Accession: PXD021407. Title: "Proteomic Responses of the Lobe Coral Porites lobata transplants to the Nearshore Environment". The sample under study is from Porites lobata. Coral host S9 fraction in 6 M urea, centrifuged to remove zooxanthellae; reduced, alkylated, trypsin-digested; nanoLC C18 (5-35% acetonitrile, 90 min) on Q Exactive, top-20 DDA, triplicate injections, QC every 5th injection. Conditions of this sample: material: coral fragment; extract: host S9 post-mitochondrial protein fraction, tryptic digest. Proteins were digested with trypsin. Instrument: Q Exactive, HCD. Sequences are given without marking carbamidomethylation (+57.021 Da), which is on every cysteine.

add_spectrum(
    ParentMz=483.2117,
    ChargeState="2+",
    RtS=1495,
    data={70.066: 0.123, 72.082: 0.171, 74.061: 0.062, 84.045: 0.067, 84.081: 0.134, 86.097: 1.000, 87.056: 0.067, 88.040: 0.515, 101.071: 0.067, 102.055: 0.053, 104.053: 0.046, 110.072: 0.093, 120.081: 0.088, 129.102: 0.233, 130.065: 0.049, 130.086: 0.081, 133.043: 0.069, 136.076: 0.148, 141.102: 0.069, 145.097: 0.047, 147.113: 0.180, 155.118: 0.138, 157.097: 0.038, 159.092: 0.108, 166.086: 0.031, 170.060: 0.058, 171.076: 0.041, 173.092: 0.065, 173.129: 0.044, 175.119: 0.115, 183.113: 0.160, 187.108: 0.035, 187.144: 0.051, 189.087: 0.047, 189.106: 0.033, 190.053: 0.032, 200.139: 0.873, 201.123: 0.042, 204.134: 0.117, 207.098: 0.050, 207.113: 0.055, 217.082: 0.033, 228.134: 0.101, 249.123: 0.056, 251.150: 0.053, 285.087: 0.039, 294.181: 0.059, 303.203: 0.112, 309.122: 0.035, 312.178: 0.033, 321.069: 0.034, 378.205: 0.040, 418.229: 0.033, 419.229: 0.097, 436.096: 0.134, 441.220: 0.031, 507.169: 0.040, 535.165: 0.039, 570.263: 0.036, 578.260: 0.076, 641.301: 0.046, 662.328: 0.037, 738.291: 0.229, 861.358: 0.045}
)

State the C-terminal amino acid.
Lysine (K).

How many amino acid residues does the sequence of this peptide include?
The peptide is 8 residues long.

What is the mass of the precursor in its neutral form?
Neutral mass: 964.409 Da; formula: (m/z − 1.00728) × 2.

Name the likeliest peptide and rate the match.
1. NICCDVGK [99%]

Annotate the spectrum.
- 72.082: imm V
- 84.081: imm K-NH3
- 86.097: imm L/I
- 87.056: a1
- 88.040: imm D
- 129.102: y1-H2O
- 130.086: y1-NH3
- 133.043: imm C(cam)
- 147.113: y1
- 157.097: int VG
- 187.108: y2-NH3
- 200.139: a2
- 204.134: y2
- 228.134: b2
- 303.203: y3
- 321.069: int CC
- 418.229: y4
- 436.096: int CCD
- 535.165: int CCDV
- 578.260: y5
- 738.291: y6

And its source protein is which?
hypoxanthine phosphoribosyltransferase (PLOB_00028311, A0ABN8NTW8), residues 51 to 58.

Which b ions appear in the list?
b2.